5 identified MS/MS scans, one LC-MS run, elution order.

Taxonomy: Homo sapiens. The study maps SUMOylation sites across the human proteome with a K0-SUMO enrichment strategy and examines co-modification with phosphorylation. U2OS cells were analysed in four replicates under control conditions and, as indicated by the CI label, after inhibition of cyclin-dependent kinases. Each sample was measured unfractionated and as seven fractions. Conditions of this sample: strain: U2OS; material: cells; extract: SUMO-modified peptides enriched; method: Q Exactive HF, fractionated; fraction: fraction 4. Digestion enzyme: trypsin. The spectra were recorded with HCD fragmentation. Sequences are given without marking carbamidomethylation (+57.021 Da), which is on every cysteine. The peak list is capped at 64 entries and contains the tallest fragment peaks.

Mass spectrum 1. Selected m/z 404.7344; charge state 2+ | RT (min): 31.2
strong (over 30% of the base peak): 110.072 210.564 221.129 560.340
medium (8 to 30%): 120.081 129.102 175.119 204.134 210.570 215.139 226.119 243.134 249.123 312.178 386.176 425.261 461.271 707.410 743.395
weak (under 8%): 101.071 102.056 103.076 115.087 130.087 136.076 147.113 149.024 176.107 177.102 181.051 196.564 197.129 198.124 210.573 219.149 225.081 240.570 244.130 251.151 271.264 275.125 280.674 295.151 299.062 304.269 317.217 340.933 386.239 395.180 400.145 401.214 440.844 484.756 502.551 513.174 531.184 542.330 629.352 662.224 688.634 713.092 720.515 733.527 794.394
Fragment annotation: 221.129 (a2); 560.340 (y6); 249.123 (b2); 461.271 (y5); 120.081 (imm. F); 204.134 (y2); 226.119 (internal VGS-H2O); 707.410 (y7); 129.102 (y1-H2O); 130.087 (y1-NH3); 147.113 (y1); 317.217 (y3); 542.330 (y6-H2O); 280.674 (y6²⁺); 244.130 (internal VGS); 386.239 (y4-H2O)
Top hit: TFVGSLGK
Confidence in the match: confident
Competing matches: none
Precursor mass error: +6.4 ppm | Taxon: Homo sapiens

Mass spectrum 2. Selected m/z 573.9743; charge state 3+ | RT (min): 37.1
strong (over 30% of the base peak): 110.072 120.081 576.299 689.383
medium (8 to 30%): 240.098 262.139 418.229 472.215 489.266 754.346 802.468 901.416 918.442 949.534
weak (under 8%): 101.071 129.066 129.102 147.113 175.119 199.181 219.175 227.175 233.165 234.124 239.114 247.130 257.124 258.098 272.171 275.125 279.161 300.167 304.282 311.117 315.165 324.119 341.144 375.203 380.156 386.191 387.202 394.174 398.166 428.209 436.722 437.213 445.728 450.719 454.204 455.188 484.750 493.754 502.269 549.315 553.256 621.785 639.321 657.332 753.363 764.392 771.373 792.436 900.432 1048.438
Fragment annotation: 689.383 (y7); 576.299 (y6); 120.081 (imm. F); 802.468 (y8); 262.139 (y2); 489.266 (y5); 418.229 (y4); 949.534 (y9); 147.113 (y1); 101.071 (internal AG-CO); 129.066 (internal AG); 199.181 (internal IL-CO); 375.203 (internal NFI); 300.167 (internal KGN); 129.102 (y1-H2O); 227.175 (internal IL); 315.165 (internal SAGV)
Top hit: [Carbamyl]-WNKKGNFILSAGVDK
Confidence in the match: fairly confident
Competing matches: none
Precursor mass error: -5.4 ppm | Taxon: Homo sapiens

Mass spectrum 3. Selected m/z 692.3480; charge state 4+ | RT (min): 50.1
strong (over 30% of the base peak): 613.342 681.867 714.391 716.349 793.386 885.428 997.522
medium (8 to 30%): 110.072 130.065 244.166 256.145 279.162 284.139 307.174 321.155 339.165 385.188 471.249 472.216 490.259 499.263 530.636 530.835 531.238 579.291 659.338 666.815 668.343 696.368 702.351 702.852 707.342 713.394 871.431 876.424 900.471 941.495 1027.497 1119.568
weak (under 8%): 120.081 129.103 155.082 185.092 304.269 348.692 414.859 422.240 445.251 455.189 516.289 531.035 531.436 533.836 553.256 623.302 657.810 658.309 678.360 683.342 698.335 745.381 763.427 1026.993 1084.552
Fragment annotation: 613.342 (y6); 716.349 (b12²⁺); 885.428 (b16²⁺); 997.522 (y9); 714.391 (y7); 793.386 (b14²⁺); 666.815 (b11²⁺); 876.424 (b16-H2O²⁺); 668.343 (y13²⁺); 307.174 (y6²⁺); 499.263 (y9²⁺); 707.342 (b12-H2O²⁺); 900.471 (y8); 284.139 (internal PW); 385.188 (internal PWT); 490.259 (y9-H2O²⁺); 339.165 (internal PGPS); 1027.497 (b18²⁺ iso1); 472.216 (internal SPWT); 659.338 (y13-H2O²⁺); 256.145 (internal PW-CO); 1026.993 (b18²⁺); 516.289 (y5); 658.309 (b11-H2O²⁺ iso1); 185.092 (internal PS); 623.302 (b10²⁺); 155.082 (internal PG); 657.810 (b11-H2O²⁺); 1084.552 (y10); 445.251 (y4); 348.692 (y7-H2O²⁺)
Top hit: TRREEAEMELSVPGPSPWTPAAQAR
Confidence in the match: fairly confident
Competing matches: none
Precursor mass error: +2.7 ppm | Taxon: Homo sapiens

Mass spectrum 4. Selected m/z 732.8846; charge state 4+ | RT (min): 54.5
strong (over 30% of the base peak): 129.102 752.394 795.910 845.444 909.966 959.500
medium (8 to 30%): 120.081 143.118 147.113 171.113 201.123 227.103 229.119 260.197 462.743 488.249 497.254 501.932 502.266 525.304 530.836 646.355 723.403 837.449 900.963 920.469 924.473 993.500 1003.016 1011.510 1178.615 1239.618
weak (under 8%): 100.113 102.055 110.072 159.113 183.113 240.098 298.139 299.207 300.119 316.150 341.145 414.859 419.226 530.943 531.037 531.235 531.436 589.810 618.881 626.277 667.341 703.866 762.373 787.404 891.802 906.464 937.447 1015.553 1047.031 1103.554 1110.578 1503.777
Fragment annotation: 909.966 (y15²⁺); 795.910 (y13²⁺); 752.394 (y12²⁺); 129.102 (y1-H2O); 845.444 (y14²⁺); 959.500 (y16²⁺); 143.118 (a2); 993.500 (b10-H2O); 1003.016 (y17²⁺); 900.963 (y15-H2O²⁺); 1011.510 (b10); 201.123 (internal VE-CO); 171.113 (b2); 837.449 (b8); 646.355 (y10²⁺); 260.197 (y2); 723.403 (b7); 502.266 (y12³⁺ iso1); 147.113 (y1); 462.743 (b9²⁺); 227.103 (internal PE); 525.304 (b5); 229.119 (internal VE); 1178.615 (y9); 924.473 (b9); 1239.618 (b12); 497.254 (b10-H2O²⁺); 501.932 (y12³⁺); 102.055 (imm. E); 530.943 (y13³⁺); 1503.777 (y12); 1110.578 (b11); 703.866 (y11²⁺); 419.226 (b8²⁺); 787.404 (y13-NH3²⁺); 299.207 (b3); 1103.554 (y19²⁺); 906.464 (b9-H2O); 589.810 (y9²⁺); 1015.553 (y8); 298.139 (internal SVE-H2O); 626.277 (internal PEPTNS); 316.150 (internal SVE); 300.119 (internal SPD)
Top hit: AVKPEPTNSSVEVSPDIYQQVRDELK
Confidence in the match: confident
Competing matches: none
Precursor mass error: +7.4 ppm | Taxon: Homo sapiens

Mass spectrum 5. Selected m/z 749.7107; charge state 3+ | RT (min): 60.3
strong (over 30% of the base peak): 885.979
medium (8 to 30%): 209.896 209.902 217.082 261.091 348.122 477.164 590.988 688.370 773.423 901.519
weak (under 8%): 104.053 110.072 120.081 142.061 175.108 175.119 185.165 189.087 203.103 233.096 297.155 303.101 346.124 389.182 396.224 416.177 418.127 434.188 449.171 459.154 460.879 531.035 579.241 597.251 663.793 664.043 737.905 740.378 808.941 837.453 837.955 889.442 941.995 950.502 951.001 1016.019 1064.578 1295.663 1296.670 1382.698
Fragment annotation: 885.979 (y17²⁺); 217.082 (b2); 348.122 (b3); 688.370 (y12²⁺); 261.091 (internal EM); 477.164 (b4); 773.423 (y14²⁺); 951.001 (y18²⁺ iso1); 837.955 (y16²⁺ iso1); 189.087 (a2); 104.053 (imm. M); 1016.019 (y19²⁺); 837.453 (y16²⁺); 737.905 (y13²⁺); 950.502 (y18²⁺); 449.171 (a4); 175.119 (y1); 297.155 (internal PGAA); 941.995 (y18-NH3²⁺); 459.154 (b4-H2O); 808.941 (y15²⁺); 233.096 (internal EM-CO); 120.081 (imm. F); 396.224 (internal PGAAV)
Top hit: SEMEPGAAVPALRLESAFSER
Confidence in the match: fairly confident
Competing matches: none
Precursor mass error: +4.5 ppm | Taxon: Homo sapiens